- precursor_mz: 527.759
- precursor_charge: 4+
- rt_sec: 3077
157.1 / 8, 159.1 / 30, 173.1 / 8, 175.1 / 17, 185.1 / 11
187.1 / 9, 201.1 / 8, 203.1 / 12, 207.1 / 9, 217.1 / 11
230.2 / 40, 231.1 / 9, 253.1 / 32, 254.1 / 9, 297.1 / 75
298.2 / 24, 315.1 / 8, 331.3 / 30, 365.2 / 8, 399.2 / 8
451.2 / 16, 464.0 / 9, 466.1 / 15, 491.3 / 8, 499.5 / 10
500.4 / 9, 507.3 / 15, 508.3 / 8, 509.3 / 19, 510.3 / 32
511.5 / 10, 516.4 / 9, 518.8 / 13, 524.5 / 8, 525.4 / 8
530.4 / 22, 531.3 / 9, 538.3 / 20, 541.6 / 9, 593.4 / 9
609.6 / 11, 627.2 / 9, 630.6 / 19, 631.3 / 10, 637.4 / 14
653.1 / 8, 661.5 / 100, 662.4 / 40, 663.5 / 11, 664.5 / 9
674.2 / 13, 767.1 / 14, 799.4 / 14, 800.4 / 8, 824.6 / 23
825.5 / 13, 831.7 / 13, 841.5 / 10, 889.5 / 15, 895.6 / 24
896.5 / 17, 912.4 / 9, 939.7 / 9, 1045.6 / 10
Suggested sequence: VMTDESGKSKGFGFVSFER
Match confidence: confident, 99%
Explained intensity: 13%
Backbone bonds with an ion: 9 of 18
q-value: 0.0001
Measured neutral mass: 2107.007 Da
Matched peaks:
m/z 175.1: y1
m/z 451.2: y3
m/z 538.3: y4
m/z 637.4: y5
m/z 841.5: y7
m/z 1045.6: y9
m/z 767.1: y14²⁺
m/z 831.7: y15²⁺
m/z 939.7: y17²⁺
m/z 203.1: a2

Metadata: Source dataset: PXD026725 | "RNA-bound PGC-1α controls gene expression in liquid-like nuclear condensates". The sample was prepared from Mus musculus. The study asks how the C-terminal domain of the transcriptional coactivator PGC-1α binds RNA and assembles protein complexes in muscle cells. Recombinant His-tagged PGC-1α CTD was used to pull down interacting proteins from C2C12 myotube nuclear extracts, with or without RNase treatment, against no-bait controls; TMT proteomics was also performed. The proteins were cleaved with trypsin. Expect fragment mass errors of up to 0.5 m/z.